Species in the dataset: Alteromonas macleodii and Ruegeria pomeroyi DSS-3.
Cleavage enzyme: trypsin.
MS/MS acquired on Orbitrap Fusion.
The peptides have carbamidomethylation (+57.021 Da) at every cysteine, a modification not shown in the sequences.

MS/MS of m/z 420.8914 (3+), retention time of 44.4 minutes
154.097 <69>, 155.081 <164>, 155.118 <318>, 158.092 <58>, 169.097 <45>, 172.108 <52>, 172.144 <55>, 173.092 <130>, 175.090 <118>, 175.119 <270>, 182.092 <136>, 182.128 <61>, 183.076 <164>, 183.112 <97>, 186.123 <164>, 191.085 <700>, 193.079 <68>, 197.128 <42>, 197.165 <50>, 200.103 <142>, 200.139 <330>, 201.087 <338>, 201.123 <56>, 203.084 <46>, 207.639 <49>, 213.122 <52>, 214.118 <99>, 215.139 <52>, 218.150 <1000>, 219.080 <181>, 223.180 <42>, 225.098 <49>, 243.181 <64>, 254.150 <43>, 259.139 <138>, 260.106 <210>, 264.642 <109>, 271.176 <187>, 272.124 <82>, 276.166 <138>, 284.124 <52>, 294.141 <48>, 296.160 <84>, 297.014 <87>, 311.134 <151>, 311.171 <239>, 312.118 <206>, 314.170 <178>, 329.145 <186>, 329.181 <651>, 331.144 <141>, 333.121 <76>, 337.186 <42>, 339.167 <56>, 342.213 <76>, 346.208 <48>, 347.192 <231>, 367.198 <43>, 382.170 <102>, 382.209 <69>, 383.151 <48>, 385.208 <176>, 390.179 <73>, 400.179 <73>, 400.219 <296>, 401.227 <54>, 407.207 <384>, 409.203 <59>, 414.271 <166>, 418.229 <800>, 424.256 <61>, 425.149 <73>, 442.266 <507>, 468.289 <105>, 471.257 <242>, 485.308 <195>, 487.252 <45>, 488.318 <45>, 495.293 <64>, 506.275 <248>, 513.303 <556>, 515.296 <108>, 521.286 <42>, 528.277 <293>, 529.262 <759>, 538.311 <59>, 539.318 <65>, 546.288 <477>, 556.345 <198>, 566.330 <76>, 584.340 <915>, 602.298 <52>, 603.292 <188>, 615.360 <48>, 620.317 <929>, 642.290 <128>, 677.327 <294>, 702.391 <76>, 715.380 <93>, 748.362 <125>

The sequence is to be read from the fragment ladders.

The precursor ion (m/z 420.8914, charge 3+) has a neutral mass of 1259.652 Da.

y ions read from the C-terminal end; the starting point is water plus a proton (19.018):
y2 218.150: +199.132 = possibly A + K
y3 347.192: +129.042 = E
y4 418.229: +71.037 = A
y5 546.288: +128.059 = Q
y6 677.327: +131.039 = M
y7 748.362: +71.035 = A
Beyond the last y ion, up to the whole peptide (MH+): 512.30 = residues not identified by this step

b series (read from the N-terminus; start 1.007, a proton):
b2 200.139: +199.132 = possibly A + K
b3 329.181: +129.042 = E
b4 442.266: +113.085 = L/I
b5 513.303: +71.037 = A
b6 584.340: +71.037 = A
b7 715.380: +131.040 = M

Partial sequence: <gap 199.132>ELAAMQAE<gap 199.132>. Any L could be I.

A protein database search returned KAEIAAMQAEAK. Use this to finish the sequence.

KA accounts for the 199.132 gap (calc. 199.132).
AK accounts for the 199.132 gap (calc. 199.132).
Its calculated mass is 1259.654 Da, and the precursor gives 1259.652.

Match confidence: 99%
Fragment annotation:
218.150 → y2
347.192 → y3
418.229 → y4
546.288 → y5
677.327 → y6
339.167 → y6(2+)
748.362 → y7
200.139 → b2
329.181 → b3
442.266 → b4
513.303 → b5
584.340 → b6
715.380 → b7
201.123 → y2-17
400.219 → y4-18
528.277 → y5-18
529.262 → y5-17
264.642 → y5-18(2+)
182.128 → b2-18
183.112 → b2-17
311.171 → b3-18
424.256 → b4-18
213.122 → b4-17(2+)
495.293 → b5-18
566.330 → b6-18
172.144 → a2
414.271 → a4
485.308 → a5
556.345 → a6
172.108 → internal QA-28
173.092 → internal AE-28
175.090 → internal AM-28
183.076 → internal AE-18
200.103 → internal QA
201.087 → internal AE
203.084 → internal AM
260.106 → internal MQ
272.124 → internal AEA
296.160 → internal AEI-18
311.134 → internal QAE-18
314.170 → internal AEI
329.145 → internal QAE
331.144 → internal AMQ
385.208 → internal AEIA
400.179 → internal QAEA
Another precursor seems to contribute: SMNVMTR/2 at m/z 419.70, with y1 175.119, b2 219.080, y2 276.166, b3 333.121, y3 407.207, y4 506.275, y5 620.317